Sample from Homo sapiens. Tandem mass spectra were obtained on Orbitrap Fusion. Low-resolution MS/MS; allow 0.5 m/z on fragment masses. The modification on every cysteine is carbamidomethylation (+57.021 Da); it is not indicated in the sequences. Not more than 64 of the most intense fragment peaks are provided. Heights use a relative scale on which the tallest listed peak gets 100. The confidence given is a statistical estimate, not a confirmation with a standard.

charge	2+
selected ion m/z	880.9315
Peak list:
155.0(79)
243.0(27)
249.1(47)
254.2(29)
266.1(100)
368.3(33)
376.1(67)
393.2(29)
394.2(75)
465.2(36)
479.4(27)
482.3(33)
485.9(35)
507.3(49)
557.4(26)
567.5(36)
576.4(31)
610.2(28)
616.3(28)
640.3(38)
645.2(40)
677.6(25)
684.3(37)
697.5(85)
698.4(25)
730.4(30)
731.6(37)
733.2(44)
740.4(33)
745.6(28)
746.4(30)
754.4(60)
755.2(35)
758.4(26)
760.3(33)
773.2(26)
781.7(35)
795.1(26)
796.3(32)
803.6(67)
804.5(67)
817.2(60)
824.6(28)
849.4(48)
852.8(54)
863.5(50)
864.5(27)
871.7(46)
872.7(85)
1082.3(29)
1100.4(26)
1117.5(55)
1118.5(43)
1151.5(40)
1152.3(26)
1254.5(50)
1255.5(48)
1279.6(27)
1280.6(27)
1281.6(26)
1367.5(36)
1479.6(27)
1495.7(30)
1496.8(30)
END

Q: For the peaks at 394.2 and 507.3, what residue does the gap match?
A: Gap: 113.1 | Match: leucine or isoleucine (L/I) | Residue mass: 113.1

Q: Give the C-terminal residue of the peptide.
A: Lysine, K.

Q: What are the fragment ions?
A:
y1	155.0
b2-NH3	249.1
y2	254.2
b2	266.1
y3	368.3
b3-H2O	376.1
b3	394.2
a4	479.4
y4	482.3
b4	507.3
b9++	576.4
y5	610.2
a5	616.3
b10++	640.3
y11++	684.3
b11++	697.5
a6	730.4
b6-H2O	740.4
b12++	754.4
b6	758.4
y6	773.2
precursor-H2O++	871.7
y9	1117.5
y9 isotope	1118.5
b9	1151.5
b9 isotope	1152.3
y10	1254.5
y10 isotope	1255.5
b10	1279.6
b10 isotope	1280.6
y11	1367.5
a12	1479.6
y12	1495.7
y12 isotope	1496.8

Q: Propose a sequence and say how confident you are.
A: HQQLHNETYQNNVK(+8)
Assignment confidence: 99%

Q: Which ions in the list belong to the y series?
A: y1, y2, y3, y4, y5, y6, y9, y10, y11 and y12.

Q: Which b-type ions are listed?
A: b2, b3, b4, b6, b9, b10, b11 and b12.

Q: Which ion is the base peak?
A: m/z 266.1 is b2: the first 2 residues (HQ), charge 1+.